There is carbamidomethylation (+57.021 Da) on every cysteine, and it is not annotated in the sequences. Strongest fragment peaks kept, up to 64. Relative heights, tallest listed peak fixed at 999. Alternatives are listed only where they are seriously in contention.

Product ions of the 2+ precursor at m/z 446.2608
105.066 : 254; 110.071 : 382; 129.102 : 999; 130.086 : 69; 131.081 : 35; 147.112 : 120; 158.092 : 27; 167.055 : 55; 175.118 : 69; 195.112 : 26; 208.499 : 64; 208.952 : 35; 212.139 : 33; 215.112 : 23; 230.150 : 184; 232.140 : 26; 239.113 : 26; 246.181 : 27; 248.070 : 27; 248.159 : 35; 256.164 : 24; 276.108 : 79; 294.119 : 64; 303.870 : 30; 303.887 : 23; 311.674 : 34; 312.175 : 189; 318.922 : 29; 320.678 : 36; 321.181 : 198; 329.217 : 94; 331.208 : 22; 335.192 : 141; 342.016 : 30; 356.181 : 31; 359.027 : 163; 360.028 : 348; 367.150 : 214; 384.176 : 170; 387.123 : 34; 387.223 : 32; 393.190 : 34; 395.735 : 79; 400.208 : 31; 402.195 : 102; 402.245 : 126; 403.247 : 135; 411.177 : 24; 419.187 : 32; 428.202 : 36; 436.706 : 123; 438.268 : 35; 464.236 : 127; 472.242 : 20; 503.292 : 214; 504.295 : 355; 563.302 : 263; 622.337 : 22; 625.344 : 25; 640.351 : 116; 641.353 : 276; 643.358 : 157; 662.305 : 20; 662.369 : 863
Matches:
1) TKVVESTK (prob. 0.99)
Molecular formula: C38H70N10O14; Calculated monoisotopic mass: 890.5073 Da; Mass error: -0.3 ppm; Bond coverage: 7 of 7; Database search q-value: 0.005; Protein match: Spectrin beta chain, erythrocytic (SPTB, P11277); Residues: 974-981; Order taken from the database: none
Annotated peaks:
105.066 : 254 ?; 110.071 : 382 ?; 129.102 : 999 y1-H2O; 130.086 : 69 y1-NH3; 131.081 : 35 ?; 147.112 : 120 y1; 158.092 : 27 ?; 167.055 : 55 ?; 175.118 : 69 ?; 195.112 : 26 ?; 208.499 : 64 ?; 208.952 : 35 ?; 212.139 : 33 b2-H2O; 215.112 : 23 ?; 230.150 : 184 b2; 232.140 : 26 ?; 239.113 : 26 ?; 246.181 : 27 ?; 248.070 : 27 ?; 248.159 : 35 y2; 256.164 : 24 ?; 276.108 : 79 ?; 294.119 : 64 ?; 303.870 : 30 ?; 303.887 : 23 ?; 311.674 : 34 ?; 312.175 : 189 ?; 318.922 : 29 ?; 320.678 : 36 ?; 321.181 : 198 ?; 329.217 : 94 b3; 331.208 : 22 ?; 335.192 : 141 y3; 342.016 : 30 ?; 356.181 : 31 ?; 359.027 : 163 ?; 360.028 : 348 ?; 367.150 : 214 ?; 384.176 : 170 ?; 387.123 : 34 ?; 387.223 : 32 y7-NH3++; 393.190 : 34 ?; 395.735 : 79 y7++; 400.208 : 31 ?; 402.195 : 102 ?; 402.245 : 126 ?; 403.247 : 135 ?; 411.177 : 24 ?; 419.187 : 32 ?; 428.202 : 36 ?; 436.706 : 123 ?; 438.268 : 35 ?; 464.236 : 127 y4; 472.242 : 20 ?; 503.292 : 214 ?; 504.295 : 355 ?; 563.302 : 263 y5; 622.337 : 22 ?; 625.344 : 25 ?; 640.351 : 116 ?; 641.353 : 276 ?; 643.358 : 157 ?; 662.305 : 20 ?; 662.369 : 863 y6

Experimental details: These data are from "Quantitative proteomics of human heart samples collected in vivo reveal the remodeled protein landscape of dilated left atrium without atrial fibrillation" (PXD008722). Organism of origin: Homo sapiens. Sample conditions: material: right atrium biopsy; clinical group: mitral valve regurgitation; fraction: 11. Digest: trypsin. Fragment spectra were generated by HCD and measured on Q Exactive.